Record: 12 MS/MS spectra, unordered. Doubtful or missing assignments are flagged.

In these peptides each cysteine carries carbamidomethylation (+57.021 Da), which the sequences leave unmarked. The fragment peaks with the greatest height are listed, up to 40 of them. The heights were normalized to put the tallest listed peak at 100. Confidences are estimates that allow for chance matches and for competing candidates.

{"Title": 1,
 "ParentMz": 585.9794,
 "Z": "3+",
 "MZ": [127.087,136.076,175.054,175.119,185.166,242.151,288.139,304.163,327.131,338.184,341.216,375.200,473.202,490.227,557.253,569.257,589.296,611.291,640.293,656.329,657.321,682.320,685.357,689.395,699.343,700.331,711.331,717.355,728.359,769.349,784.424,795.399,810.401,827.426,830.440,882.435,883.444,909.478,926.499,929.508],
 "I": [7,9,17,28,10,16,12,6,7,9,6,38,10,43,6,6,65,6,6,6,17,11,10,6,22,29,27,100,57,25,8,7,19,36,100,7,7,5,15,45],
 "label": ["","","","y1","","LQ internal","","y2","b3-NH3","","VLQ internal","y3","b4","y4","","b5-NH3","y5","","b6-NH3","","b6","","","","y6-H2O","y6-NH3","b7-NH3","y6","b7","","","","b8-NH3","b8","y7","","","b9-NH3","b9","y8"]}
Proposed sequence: (carb)-KGDEIAAVVLQVDAER
Estimated confidence: likely
Runners-up: K(carb)GDEIAAVVLQVDAER, long shot
The site of the modification is ambiguous.

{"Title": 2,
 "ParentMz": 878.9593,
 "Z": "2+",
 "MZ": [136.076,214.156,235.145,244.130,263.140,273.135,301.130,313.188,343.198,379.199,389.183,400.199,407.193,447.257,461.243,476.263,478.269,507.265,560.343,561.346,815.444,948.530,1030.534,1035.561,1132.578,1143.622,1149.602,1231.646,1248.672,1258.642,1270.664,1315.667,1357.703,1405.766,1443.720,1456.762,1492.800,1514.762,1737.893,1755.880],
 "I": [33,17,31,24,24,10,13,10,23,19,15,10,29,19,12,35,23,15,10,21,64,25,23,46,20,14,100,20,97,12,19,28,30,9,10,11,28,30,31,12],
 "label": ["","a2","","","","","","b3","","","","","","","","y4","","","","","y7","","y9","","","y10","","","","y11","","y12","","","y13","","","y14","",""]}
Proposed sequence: QIAQGDLSQPIEPFGR with an M+1 precursor
Estimated confidence: near certain

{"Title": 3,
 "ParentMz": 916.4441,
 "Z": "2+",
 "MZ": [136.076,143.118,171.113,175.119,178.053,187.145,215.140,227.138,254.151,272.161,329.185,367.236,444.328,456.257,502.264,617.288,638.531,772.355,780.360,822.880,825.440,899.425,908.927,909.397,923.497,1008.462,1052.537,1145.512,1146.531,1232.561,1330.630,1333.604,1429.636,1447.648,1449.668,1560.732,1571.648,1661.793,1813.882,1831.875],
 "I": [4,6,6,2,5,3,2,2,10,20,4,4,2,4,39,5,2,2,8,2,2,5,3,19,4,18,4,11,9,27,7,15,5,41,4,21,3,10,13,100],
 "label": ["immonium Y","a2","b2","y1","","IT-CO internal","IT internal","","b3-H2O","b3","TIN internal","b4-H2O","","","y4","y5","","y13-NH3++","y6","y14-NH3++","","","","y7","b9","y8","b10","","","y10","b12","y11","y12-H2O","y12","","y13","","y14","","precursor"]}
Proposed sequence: GITINTSHVEYDT(fo)PTR
Estimated confidence: toss-up
Runners-up: GITINTSHVEYDTPT(fo)R, toss-up
The site of the modification is ambiguous.

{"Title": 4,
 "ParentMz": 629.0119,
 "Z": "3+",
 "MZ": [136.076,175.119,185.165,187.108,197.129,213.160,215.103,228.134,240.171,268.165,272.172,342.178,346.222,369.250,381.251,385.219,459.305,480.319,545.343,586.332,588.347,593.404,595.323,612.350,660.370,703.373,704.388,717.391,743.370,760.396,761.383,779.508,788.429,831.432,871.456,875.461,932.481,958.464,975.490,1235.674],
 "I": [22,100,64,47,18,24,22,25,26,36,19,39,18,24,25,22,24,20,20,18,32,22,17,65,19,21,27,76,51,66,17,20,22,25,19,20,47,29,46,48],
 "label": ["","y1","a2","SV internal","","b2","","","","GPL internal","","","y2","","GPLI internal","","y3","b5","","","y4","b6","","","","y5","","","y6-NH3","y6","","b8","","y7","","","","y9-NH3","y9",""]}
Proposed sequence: LVGPLISVMGSAGDELK(carb)R
Estimated confidence: very likely

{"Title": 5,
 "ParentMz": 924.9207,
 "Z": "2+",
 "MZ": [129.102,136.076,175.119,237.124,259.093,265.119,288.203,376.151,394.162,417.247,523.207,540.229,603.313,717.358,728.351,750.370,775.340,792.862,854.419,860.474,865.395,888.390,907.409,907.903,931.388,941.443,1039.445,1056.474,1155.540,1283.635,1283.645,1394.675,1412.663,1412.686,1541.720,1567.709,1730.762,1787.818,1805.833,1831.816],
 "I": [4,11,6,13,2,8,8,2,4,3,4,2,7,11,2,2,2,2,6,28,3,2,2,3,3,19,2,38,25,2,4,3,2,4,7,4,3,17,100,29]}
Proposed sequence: no reliable match

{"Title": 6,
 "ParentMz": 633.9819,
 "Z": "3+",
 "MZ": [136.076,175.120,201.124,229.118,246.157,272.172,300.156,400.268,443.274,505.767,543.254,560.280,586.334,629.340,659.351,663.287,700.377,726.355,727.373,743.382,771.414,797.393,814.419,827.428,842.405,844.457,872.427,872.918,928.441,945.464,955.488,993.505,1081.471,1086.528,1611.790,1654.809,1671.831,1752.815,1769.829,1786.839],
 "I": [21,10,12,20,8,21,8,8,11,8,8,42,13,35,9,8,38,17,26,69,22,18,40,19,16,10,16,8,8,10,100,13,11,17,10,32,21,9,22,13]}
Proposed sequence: no confident match

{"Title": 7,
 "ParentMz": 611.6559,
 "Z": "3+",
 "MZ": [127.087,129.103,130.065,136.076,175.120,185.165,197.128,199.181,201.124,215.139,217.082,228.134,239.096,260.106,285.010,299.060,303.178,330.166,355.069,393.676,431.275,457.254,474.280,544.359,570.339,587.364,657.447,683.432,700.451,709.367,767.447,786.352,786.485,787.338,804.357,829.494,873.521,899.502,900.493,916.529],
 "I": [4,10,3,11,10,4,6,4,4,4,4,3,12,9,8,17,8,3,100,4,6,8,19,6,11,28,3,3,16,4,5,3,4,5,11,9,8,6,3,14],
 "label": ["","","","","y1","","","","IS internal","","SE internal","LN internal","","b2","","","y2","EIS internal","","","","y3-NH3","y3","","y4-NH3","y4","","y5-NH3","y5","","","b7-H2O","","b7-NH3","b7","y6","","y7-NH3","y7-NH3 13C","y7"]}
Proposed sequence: MQLNSTEISELIK(carb)QR
Estimated confidence: very likely

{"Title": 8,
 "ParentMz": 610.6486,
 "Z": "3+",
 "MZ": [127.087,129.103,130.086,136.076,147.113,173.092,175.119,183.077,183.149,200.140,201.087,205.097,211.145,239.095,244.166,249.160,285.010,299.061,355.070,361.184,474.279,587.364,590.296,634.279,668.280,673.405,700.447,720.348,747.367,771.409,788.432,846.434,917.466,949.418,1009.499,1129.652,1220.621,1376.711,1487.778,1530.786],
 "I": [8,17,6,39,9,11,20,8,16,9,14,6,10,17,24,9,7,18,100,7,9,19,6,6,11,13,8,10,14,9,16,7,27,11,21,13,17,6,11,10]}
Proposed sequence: unknown

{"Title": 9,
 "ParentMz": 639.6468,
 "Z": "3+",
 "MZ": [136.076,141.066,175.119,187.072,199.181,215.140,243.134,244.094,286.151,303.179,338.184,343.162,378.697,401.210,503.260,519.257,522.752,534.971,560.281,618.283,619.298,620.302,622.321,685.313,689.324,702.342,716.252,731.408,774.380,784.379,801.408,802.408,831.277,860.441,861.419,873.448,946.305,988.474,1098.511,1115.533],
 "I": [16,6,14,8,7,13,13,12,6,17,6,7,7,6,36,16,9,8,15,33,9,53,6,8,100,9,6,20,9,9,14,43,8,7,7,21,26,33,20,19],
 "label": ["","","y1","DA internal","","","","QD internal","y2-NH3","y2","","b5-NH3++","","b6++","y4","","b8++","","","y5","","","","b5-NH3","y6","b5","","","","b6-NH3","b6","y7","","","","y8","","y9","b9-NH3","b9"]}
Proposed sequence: K(carb)QCKNVQDAIADAEQR
Estimated confidence: toss-up
Runners-up: KQCK(carb)NVQDAIADAEQR, long shot
The site of the modification is ambiguous.

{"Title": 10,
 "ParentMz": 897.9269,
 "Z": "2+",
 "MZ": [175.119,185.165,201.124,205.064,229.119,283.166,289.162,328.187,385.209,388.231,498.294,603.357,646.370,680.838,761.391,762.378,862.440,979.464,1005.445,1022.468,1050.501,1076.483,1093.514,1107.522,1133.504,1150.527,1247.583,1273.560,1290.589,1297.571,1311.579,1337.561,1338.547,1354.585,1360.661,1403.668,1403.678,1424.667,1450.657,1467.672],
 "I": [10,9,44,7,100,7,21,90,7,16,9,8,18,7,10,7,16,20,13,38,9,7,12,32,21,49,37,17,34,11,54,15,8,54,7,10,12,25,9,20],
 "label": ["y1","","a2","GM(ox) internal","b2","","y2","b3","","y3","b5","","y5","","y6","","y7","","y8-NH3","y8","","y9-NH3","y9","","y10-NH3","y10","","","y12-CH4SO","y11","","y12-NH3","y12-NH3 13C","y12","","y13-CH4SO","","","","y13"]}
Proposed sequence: DIVIGM(ox)GACTDSK(carb)VNR
Estimated confidence: very likely

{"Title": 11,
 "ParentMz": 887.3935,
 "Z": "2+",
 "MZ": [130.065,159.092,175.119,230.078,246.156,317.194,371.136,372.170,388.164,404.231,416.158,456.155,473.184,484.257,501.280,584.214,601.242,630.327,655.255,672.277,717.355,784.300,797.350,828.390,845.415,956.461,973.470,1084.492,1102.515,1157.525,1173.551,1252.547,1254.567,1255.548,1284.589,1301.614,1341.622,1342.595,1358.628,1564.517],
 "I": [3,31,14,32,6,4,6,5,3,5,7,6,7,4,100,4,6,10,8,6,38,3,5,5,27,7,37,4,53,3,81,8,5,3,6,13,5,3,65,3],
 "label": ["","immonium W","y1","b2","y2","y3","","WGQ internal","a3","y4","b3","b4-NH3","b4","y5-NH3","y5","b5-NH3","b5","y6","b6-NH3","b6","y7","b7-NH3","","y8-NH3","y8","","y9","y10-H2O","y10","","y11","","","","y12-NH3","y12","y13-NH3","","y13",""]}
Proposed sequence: NN(deam)WGQAEQQSEPSAAR
Estimated confidence: likely
Runners-up: N(deam)NWGQAEQQSEPSAAR, long shot
The site of the modification is ambiguous.

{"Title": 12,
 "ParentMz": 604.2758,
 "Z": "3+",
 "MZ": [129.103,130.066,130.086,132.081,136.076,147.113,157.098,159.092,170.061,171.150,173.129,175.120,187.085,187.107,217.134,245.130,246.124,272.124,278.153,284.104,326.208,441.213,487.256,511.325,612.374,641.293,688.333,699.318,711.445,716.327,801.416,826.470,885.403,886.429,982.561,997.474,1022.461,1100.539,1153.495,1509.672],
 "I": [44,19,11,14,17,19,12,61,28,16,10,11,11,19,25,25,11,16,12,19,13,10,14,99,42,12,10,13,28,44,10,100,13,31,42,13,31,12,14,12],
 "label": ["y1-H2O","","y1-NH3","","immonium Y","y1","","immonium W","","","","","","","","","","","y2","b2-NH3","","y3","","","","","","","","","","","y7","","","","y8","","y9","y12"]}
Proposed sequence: WNLGWMHDTLDYMK with an M+1 precursor
Estimated confidence: near certain

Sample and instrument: The sample comes from Enterobacter cloacae. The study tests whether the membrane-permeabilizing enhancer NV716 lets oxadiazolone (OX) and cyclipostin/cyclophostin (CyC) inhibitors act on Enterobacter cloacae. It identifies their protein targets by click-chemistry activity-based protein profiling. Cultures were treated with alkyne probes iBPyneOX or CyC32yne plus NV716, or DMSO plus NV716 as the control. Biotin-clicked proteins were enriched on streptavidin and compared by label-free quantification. The digestion used trypsin. Spectra from Q Exactive Plus. Where isotope peaks gave a fragment's charge, it was converted to its singly charged m/z.